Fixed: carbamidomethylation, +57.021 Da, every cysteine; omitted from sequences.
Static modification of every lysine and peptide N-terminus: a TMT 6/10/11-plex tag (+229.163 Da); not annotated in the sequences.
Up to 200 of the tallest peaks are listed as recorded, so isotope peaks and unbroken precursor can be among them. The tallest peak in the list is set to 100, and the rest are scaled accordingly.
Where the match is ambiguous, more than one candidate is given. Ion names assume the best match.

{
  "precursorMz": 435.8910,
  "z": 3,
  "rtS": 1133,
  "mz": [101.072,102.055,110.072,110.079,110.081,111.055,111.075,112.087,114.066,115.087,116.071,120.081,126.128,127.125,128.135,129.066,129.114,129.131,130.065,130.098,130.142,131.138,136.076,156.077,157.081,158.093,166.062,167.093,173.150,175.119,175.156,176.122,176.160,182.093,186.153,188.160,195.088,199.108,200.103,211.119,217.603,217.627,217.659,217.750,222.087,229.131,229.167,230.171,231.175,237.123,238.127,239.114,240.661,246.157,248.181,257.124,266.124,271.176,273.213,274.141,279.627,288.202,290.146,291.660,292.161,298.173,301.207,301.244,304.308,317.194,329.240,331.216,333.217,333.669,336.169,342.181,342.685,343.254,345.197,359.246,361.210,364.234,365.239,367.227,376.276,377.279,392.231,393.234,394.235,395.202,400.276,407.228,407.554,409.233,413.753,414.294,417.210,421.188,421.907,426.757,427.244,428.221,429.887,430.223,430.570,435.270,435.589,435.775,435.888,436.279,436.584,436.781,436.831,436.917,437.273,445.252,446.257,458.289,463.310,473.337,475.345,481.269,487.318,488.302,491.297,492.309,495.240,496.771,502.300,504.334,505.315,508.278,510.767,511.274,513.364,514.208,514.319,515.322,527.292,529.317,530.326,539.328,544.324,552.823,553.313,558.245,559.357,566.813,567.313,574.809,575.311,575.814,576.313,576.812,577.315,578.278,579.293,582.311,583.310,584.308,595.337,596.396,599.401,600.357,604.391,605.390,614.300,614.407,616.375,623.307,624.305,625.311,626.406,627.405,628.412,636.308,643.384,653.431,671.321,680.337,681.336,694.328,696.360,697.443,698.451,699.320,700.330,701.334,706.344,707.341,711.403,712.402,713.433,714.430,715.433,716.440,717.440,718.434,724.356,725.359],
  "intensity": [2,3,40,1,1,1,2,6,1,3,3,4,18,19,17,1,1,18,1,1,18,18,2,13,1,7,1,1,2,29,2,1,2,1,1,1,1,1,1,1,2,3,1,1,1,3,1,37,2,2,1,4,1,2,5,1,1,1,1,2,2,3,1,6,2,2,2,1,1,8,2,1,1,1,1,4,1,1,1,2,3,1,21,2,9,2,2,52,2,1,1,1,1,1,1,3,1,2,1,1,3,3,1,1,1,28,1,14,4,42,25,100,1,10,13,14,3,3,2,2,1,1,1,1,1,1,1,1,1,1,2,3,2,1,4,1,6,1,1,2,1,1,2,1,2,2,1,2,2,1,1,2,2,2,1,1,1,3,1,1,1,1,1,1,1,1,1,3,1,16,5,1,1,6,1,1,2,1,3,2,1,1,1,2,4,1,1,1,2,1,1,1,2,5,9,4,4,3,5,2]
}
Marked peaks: 101.072 (imm(Q)), 110.072 (imm(H)), 112.087 (imm(R-NH3)), 120.081 (imm(F)), 126.128 (tag reporter), 127.125 (tag reporter), 128.135 (tag reporter), 129.114 (imm(R)), 129.131 (tag reporter), 130.142 (tag reporter), 131.138 (tag reporter), 158.093 (y1-NH3+), 175.119 (y1+), 176.122 (y1+ 13C), 229.131 (y2-NH3+), 230.171 (whole tag), 231.175 (whole tag 13C), 246.157 (y2+), 291.660 (y5++), 292.161 (y5++ 13C), 317.194 (y3+), 333.217 (a1+), 333.669 (y6-NH3++), 342.181 (y6++), 342.685 (y6++ 13C), 361.210 (b1+), 427.244 (y4-H2O+), 428.221 (y4-NH3+), 429.887 (precursor-H2O+++), 430.223 (precursor-H2O+++ 13C), 435.888 (precursor+++), 445.252 (y4+), 446.257 (y4+ 13C), 495.240 (b6++), 508.278 (b2+), 582.311 (y5+), 583.310 (y5+ 13C), 623.307 (b3+), 624.305 (b3+ 13C), 625.311 (b3+ 13C2), 696.360 (a4+), 706.344 (b4-H2O+), 707.341 (b4-H2O+ 13C), 724.356 (b4+), 725.359 (b4+ 13C)
Assignment: MFDTHQAAR
Certainty: 0.99
Mods: only the fixed ones | Monoisotopic mass: 1304.6498 Da | Bond coverage: 8 of 8 | Protein match: Exosome complex component 10 (Exosc10, D4A1X2) | Position in protein: 386-394 | Protein's organism: Rattus norvegicus | Measured neutral mass: 1304.651 Da | Specificity: one end was not made by the enzyme

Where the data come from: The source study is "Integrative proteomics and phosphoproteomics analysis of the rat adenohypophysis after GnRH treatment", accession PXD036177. The sample originates from Rattus norvegicus. Proteolytic enzyme: trypsin. Acquired on Q Exactive HF with HCD.